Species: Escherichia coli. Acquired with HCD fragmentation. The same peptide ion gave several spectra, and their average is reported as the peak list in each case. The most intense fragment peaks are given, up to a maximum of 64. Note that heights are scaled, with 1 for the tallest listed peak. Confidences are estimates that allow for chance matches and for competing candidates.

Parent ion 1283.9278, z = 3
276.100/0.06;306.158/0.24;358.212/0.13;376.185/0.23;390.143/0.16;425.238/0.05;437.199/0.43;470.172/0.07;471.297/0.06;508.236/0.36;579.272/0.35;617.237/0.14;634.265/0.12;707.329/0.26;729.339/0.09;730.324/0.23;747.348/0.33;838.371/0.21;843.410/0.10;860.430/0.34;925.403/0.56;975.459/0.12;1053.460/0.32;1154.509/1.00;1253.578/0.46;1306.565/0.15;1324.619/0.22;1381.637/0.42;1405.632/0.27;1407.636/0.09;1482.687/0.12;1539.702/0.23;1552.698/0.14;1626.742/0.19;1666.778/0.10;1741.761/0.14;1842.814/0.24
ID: SGMN(deam)PFLLDSEDVFIDLLTDSGTGAVTQSMQAAMMR [near certain]
Modifications: deamidation on N4; Molecular formula: C163H261N41O58S4; Theoretical neutral mass: 3848.7617 Da; Intensity explained: 78%; Protein's organism: Escherichia coli; Residues the ladder does not order: S1-M3, N4-L18, M35-R36
Fragment assignments: 306.158 y2, 437.199 y3, 508.236 y4, 579.272 y5, 707.329 y6, 838.371 y7, 925.403 y8, 1053.460 y9, 1154.509 y10, 1253.578 y11, 1324.619 y12, 1381.637 y13, 1482.687 y14, 1539.702 y15, 1626.742 y16, 1741.761 y17, 1842.814 y18, 276.100 b3, 470.172 b5-H2O, 617.237 b6-H2O, 730.324 b7-H2O, 843.410 b8-H2O, 358.212 int. PFL, 376.185 int. FID, 471.297 int. PFLL